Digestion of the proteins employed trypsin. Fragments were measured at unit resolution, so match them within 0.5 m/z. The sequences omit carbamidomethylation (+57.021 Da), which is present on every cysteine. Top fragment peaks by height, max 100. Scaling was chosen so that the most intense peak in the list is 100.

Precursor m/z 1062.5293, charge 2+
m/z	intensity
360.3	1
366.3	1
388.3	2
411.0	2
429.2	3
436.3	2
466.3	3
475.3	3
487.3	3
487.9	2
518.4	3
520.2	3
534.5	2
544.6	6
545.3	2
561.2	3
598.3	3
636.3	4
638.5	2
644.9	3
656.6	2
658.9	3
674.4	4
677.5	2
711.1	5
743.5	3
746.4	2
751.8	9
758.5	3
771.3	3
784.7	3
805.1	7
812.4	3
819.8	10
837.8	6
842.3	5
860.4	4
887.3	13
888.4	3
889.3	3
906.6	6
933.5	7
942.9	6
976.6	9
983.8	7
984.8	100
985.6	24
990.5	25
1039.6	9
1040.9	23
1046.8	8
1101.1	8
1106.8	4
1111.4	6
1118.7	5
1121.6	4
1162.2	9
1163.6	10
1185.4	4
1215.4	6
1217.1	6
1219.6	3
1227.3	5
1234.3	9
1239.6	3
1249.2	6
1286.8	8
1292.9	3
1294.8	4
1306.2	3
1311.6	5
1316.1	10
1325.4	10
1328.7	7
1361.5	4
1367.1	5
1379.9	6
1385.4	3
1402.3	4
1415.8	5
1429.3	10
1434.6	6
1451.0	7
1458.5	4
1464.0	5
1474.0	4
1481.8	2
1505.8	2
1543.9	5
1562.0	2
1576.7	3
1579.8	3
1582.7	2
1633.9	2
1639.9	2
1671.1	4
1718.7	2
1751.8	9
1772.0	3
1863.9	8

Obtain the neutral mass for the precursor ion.
A neutral mass of 2123.044 Da follows from (m/z − 1.00728) × 2.

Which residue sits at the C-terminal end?
That is lysine (K).

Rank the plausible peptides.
{"(carb)-LPSSVFASEFEEDVGLLNK": "90%"}

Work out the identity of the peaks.
984.8 [y18++], 887.3 [y8], 1163.6 [y10], 1863.9 [b17], 933.5 [a9], 674.4 [b6], 758.5 [y7], 888.4 [y8 M+1], 1219.6 [b11-H2O], 1579.8 [y14-H2O], 487.3 [y4], 1481.8 [b13]

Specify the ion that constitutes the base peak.
At m/z 984.8: y18++, corresponding to the last 18 residues (PSSVFASEFEEDVGLLNK), charge 2+.